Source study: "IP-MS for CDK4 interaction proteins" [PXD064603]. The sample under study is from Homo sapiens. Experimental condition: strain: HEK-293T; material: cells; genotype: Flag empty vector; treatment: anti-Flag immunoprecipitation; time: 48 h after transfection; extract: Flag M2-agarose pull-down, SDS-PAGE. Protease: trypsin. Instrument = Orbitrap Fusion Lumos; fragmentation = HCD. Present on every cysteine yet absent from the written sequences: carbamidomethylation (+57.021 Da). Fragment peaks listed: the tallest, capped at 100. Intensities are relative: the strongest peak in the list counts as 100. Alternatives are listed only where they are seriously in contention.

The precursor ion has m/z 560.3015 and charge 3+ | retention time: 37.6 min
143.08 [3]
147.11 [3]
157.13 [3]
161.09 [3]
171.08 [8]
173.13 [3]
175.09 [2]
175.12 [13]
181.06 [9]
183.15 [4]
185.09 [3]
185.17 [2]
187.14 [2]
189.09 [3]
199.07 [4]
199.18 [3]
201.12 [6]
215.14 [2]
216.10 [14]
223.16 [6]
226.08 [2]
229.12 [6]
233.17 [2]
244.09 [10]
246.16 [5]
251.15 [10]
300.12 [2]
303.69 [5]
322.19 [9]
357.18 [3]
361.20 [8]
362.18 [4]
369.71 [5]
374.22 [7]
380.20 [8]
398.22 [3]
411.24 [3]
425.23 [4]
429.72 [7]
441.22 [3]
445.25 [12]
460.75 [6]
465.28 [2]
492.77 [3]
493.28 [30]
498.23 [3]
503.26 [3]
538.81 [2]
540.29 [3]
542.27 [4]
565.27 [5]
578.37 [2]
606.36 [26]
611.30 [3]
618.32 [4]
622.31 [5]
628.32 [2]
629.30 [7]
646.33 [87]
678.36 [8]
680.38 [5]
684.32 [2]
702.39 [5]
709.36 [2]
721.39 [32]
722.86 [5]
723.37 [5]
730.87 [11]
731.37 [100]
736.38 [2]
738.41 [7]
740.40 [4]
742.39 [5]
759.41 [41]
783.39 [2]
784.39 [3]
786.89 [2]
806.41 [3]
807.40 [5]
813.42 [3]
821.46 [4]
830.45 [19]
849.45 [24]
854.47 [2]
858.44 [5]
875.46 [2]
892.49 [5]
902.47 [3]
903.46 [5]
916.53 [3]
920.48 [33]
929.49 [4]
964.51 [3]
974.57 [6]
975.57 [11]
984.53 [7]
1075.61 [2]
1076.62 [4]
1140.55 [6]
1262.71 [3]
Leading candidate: HIEILDQALSNAQAR - 0.99
Chemical formula: C71H119N23O24
Share of listed intensity explained: 56%
Bond coverage: 12 of 14
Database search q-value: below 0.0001
Protein: Angiomotin-like protein 1 (AMOTL1, Q8IY63)
Location: 577-591
Protein's organism: Homo sapiens
Order taken from the database: H1-I2, S10-N11
Fragment matches:
173.13 int LS-CO
175.12 y(1)
201.12 int LS
216.10 int DQ-CO
223.16 a(2)
229.12 int LD
244.09 int DQ
246.16 y(2)
251.15 b(2)
303.69 b(5)++
361.20 b(6)++
362.18 b(3)-H2O
374.22 y(3)
380.20 b(3)
425.23 b(7)++
445.25 y(4)
460.75 b(8)++
465.28 a(4)
493.28 b(4)
542.27 y(5)-NH3
578.37 a(5)
606.36 b(5)
628.32 y(6)-H2O
629.30 y(6)-NH3
646.33 y(6)
721.39 b(6)
742.39 y(7)-NH3
759.41 y(7)
813.42 y(8)-NH3
821.46 a(7)
830.45 y(8)
849.45 b(7)
892.49 a(8)
902.47 b(8)-H2O
903.46 b(8)-NH3
920.48 b(8)